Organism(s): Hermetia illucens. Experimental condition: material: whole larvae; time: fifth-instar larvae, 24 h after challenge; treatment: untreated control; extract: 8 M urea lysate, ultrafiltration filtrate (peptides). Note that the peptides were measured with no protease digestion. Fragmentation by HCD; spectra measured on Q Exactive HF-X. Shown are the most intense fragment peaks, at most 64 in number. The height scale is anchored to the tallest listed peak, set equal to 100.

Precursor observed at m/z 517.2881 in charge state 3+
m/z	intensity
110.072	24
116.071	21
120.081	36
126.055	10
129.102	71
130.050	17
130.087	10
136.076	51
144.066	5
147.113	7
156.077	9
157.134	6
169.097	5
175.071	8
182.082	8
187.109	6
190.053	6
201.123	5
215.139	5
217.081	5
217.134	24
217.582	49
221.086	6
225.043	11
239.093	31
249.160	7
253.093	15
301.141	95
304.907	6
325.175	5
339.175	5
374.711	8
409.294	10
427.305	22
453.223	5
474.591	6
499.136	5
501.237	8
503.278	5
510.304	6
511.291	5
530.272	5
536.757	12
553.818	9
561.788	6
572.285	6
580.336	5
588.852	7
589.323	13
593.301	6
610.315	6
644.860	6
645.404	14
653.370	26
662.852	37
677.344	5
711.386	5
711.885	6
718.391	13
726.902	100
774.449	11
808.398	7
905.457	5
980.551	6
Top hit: PFERFVETGRIAK
Conf.: 0.99
Modifications: none
Elemental formula: C71H112N20O19
Calculated mass: 1548.8413 Da
Matched intensity: 38%
Bonds covered: 9 of 12
Precursor neutral mass: 1548.842 Da
Peaks accounted for: 120.081 [imm F], 129.102 [y(1)-18], 130.087 [y(1)-17], 147.113 [y(1)], 201.123 [y(2)-17], 217.134 [a(2)], 339.175 [b(5)^2], 453.223 [b(7)^2], 511.291 [precursor-18^3], 530.272 [b(4)], 580.336 [y(10)-17^2], 588.852 [y(10)^2], 610.315 [b(10)^2], 644.860 [y(11)-17^2], 645.404 [y(6)], 653.370 [y(11)^2], 677.344 [b(5)], 718.391 [y(12)-17^2], 726.902 [y(12)^2], 774.449 [y(7)], 905.457 [b(7)]